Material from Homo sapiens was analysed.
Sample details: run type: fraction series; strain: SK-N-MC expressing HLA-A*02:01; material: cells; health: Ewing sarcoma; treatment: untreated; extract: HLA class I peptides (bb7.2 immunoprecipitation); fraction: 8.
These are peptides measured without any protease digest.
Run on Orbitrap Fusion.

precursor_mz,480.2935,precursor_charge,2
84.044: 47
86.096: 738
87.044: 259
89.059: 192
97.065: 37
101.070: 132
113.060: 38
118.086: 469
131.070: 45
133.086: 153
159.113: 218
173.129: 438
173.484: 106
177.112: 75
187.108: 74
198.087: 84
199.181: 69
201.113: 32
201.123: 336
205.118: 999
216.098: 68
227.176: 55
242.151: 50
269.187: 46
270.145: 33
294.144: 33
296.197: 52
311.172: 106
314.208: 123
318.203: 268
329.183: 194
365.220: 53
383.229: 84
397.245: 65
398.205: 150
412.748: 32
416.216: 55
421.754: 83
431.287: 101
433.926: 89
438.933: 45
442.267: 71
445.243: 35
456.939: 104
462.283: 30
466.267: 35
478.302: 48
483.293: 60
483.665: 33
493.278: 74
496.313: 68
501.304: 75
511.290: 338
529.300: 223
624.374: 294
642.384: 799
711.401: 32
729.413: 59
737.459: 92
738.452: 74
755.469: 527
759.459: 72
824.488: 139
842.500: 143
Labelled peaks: 118.086 = y1 +V, 205.118 = y2 +S, 318.203 = y3 +I, 431.287 = y4 +I, 759.459 = y7 +QSL, 201.123 = b2 +SL, 329.183 = b3 +Q, 416.216 = b4 +S, 529.300 = b5 +L, 642.384 = b6 +I, 755.469 = b7 +I, 842.500 = b8 +S, 187.108 = y2-H2O, 311.172 = b3-H2O, 398.205 = b4-H2O, 511.290 = b5-H2O, 624.374 = b6-H2O, 737.459 = b7-H2O, 824.488 = b8-H2O, 173.129 = a2, 501.304 = a5, 198.087 = int QS-H2O, 199.181 = int LI-CO, 216.098 = int QS, 227.176 = int LI, 242.151 = int LQ, 296.197 = int SLI-H2O, 314.208 = int SLI, 442.267 = int LQSL, 84.044 = immonium Q-NH3, 86.096 = immonium L/I, 101.070 = immonium Q
Leading candidate: SLQSLIISV, probability 0.99
PTMs: none
Monoisotopic mass: 958.5699 Da
Intensity explained: 76%
Bonds covered: 7 of 8
Organism: Homo sapiens
Precursor neutral mass: 958.572 Da
Order taken from the database: S1-L2